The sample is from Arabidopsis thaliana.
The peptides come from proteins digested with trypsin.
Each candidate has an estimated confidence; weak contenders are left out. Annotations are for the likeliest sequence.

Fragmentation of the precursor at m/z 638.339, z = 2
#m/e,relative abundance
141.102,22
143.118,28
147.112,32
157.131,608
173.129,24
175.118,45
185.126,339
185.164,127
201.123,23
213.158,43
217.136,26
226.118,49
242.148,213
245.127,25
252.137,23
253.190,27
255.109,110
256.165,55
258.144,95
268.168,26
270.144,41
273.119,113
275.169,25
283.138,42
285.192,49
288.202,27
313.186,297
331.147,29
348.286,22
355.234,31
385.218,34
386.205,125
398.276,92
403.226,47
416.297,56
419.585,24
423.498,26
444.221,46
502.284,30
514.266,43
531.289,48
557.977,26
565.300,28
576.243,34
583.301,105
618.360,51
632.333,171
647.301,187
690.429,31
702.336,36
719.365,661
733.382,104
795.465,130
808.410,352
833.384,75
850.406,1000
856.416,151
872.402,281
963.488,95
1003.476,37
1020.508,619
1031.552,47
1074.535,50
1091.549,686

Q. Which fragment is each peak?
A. {"147.112": "y1", "275.169": "y2", "403.226": "y3", "531.289": "y4", "632.333": "y5", "719.365": "y6", "850.406": "y7", "963.488": "y8", "1020.508": "y9", "1091.549": "y10", "185.126": "b2", "256.165": "b3", "313.186": "b4", "258.144": "y2-17", "385.218": "y3-18", "386.205": "y3-17", "702.336": "y6-17", "833.384": "y7-17", "1003.476": "y9-17", "856.416": "b9-17", "157.131": "a2", "285.192": "a4", "242.148": "IAG internal", "355.234": "IAGI internal"}

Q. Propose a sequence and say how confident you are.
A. {"AIAGIMSTQQQK": 0.99}

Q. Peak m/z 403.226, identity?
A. What appears at m/z 403.226 is y3, namely the last 3 residues (QQK), charge 1+.

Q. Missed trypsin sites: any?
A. Zero missed sites.

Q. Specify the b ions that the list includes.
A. b2, b3 and b4.

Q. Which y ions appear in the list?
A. y1, y2, y3, y4, y5, y6, y7, y8, y9 and y10.